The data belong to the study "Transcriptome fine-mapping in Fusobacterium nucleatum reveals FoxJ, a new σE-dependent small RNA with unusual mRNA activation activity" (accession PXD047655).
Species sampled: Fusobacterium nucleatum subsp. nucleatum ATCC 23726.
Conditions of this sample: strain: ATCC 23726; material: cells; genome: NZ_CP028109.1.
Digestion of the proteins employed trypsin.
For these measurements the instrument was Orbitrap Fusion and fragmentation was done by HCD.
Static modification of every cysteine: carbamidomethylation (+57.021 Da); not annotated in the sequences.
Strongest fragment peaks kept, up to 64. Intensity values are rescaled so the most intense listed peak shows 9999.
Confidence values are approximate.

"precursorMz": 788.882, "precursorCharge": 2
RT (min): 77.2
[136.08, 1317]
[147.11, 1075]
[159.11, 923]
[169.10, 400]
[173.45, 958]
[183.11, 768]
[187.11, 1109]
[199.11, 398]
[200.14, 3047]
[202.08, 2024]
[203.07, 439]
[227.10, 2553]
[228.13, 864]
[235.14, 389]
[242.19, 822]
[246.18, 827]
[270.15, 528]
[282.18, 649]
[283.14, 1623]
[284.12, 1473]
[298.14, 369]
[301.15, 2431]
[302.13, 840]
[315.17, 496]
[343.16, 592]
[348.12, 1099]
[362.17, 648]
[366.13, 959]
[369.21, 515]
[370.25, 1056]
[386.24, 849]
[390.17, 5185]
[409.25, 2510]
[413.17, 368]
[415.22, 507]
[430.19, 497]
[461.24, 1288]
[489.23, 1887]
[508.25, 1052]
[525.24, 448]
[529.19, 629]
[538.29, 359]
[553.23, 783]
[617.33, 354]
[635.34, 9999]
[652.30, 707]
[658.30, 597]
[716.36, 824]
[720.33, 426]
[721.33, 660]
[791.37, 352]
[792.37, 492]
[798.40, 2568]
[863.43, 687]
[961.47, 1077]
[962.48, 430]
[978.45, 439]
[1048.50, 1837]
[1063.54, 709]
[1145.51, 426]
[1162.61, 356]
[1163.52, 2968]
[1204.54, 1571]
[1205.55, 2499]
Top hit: VSNIDSYYPEYVK (near certain)
Mods: none
Molecular formula: C73H105N15O24
Calculated mass: 1575.7457 Da
Share of listed intensity explained: 71%
Protein: Polysaccharide chain length determinant N-terminal domain-containing protein (HMPREF0397_1961, D5RFH6)
Protein positions: 245-257
Measured neutral mass: 1575.749 Da
Peak annotations: 136.08 is Imm-Y, 147.11 is y1, 159.11 is a2, 169.10 is b2-18, 187.11 is b2, 199.11 is internal PE-28, 200.14 is internal NI-28, 202.08 is internal SN, 203.07 is internal DS, 227.10 is internal PE, 228.13 is internal NI, 246.18 is y2, 283.14 is b3-18, 284.12 is b3-17, 301.15 is b3, 315.17 is internal SNI, 343.16 is internal NID, 348.12 is internal DSY-18, 366.13 is internal DSY, 390.17 is internal YPE, 409.25 is y3, 430.19 is internal SNID, 489.23 is internal PEYV, 529.19 is internal DSYY, 538.29 is y4, 553.23 is internal YYPE, 617.33 is y5-18, 635.34 is y5, 798.40 is y6, 961.47 is y7, 1048.50 is y8, 1145.51 is y9-18, 1163.52 is y9